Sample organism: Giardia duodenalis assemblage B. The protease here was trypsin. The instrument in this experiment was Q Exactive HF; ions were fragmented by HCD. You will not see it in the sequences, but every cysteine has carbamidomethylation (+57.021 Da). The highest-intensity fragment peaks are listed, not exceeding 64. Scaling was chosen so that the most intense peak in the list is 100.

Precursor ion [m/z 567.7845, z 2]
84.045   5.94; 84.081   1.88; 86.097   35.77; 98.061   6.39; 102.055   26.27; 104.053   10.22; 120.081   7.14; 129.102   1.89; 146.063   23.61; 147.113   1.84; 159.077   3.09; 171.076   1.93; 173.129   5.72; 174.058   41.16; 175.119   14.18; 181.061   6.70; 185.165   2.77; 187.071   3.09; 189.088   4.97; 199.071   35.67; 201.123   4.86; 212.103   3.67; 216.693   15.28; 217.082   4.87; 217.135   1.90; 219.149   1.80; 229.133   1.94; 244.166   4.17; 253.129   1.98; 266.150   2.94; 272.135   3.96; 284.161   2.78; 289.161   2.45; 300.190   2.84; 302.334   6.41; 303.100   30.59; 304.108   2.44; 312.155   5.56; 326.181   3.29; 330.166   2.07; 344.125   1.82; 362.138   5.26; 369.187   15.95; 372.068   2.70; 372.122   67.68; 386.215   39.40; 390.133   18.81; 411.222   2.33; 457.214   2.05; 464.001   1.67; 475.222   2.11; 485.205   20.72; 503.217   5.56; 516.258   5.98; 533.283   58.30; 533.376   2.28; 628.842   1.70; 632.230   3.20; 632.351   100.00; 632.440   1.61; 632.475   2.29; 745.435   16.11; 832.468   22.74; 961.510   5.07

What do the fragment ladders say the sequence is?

Precursor at m/z 567.7845 and 2+, hence neutral mass 1133.554 Da.

y ladder (C-terminus first), start = water + proton (19.018):
y1 175.119: +156.101 = R
y2 289.161: +114.042 = N
y3 386.215: +97.054 = P
y4 533.283: +147.068 = F
y5 632.351: +99.068 = V
y6 745.435: +113.084 = L/I
y7 832.468: +87.033 = S
y8 961.510: +129.042 = E
Subtract the last y ion from the whole peptide (MH+): 173.05 = M with the terminal +42.01

The b-ion series, read from the N-terminus, with a start of 1.007 (one proton):
b1 174.058: +173.051 = M with the terminal +42.01
b2 303.100: +129.042 = E
b3 390.133: +87.033 = S
b4 503.217: +113.084 = L/I

Spectrum assigned to [Acetyl]-MESIVFPNR (calc. 1133.554 Da). These steps cannot tell L from I.

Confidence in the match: 0.99
Peak identities: {"632.351": "y(5)", "372.122": "b(3)-H2O", "533.283": "y(4)", "174.058": "b(1)", "386.215": "y(3)", "86.097": "imm. L/I", "199.071": "internal ES-H2O", "303.100": "b(2)", "102.055": "imm. E", "146.063": "a(1)", "832.468": "y(7)", "485.205": "b(4)-H2O", "390.133": "b(3)", "745.435": "y(6)", "369.187": "y(3)-NH3", "175.119": "y(1)", "104.053": "imm. M", "120.081": "imm. F", "516.258": "y(4)-NH3", "84.045": "imm. E-H2O", "173.129": "internal SI-CO", "312.155": "internal ESI-H2O", "503.217": "b(4)", "362.138": "a(3)", "961.510": "y(8)", "189.088": "internal ES-CO", "217.082": "internal ES", "201.123": "internal SI", "272.135": "y(2)-NH3", "212.103": "internal PN", "300.190": "internal SIV", "289.161": "y(2)", "475.222": "a(4)", "330.166": "internal ESI"}